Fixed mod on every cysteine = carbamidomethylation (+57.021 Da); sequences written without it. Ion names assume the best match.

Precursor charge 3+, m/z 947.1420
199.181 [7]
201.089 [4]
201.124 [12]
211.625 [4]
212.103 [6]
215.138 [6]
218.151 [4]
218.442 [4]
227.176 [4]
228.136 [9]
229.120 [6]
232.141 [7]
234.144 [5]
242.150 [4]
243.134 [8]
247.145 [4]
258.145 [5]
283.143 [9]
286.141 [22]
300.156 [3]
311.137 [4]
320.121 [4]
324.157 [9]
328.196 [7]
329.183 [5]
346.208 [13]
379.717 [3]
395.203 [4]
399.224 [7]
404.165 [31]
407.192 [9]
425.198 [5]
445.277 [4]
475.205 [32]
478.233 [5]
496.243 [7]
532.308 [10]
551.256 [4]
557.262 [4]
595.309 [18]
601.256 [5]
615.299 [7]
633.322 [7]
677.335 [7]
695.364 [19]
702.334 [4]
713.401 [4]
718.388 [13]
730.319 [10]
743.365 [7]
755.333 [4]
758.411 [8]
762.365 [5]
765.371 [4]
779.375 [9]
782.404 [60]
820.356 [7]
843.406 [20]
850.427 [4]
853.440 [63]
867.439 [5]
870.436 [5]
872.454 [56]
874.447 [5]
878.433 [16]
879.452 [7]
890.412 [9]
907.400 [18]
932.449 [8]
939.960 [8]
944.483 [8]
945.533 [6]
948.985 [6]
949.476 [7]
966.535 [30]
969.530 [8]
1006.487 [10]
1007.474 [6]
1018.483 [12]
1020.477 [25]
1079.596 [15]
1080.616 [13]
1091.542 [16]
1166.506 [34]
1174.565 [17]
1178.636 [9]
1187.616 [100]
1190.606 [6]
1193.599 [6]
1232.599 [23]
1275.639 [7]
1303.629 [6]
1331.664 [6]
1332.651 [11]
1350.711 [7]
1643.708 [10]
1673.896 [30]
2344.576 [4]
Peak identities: 218.151: y2 +AK; 346.208: y3 +Q; 445.277: y4 +V; 532.308: y5 +S; 695.364: y6 +Y; 782.404: y7 +S; 853.440: y8 +A; 966.535: y9 +L; 1079.596: y10 +L; 1673.896: y16; 286.141: b3 +DGI; 399.224: b4 +L; 730.319: b7 +SDE; 843.406: b8 +I; 1006.487: b9 +Y; 1166.506: b10 +C; 201.124: y2-NH3; 328.196: y3-H2O; 329.183: y3-NH3; 765.371: y7-NH3; 1643.708: b15-H2O; 258.145: a3; 702.334: a7; 324.157: int PPE; 478.233: int YSVQ; 496.243: int PPETA; 595.309: int PPETAV
First choice: DGILSDEIYCPPETAVLLASYSVQAK - very strong, 98%
Modifications: only the fixed ones | Calculated mass: 2838.3997 Da | Mass error: +1.6 ppm | Share of listed intensity explained: 38% | Bond coverage: 15 of 25 | From protein: Ezrin b isoform X1 (ezrb, A0AC58I3R5)

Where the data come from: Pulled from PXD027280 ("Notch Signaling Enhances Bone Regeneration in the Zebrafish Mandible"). Species: Danio rerio. Experimental condition: material: regenerating mandible tissue. Proteolysis was carried out with trypsin. The instrument in this experiment was Q Exactive HF. Peaks come from MaxQuant's processed lists, in which most multiply charged fragments are given as 1+.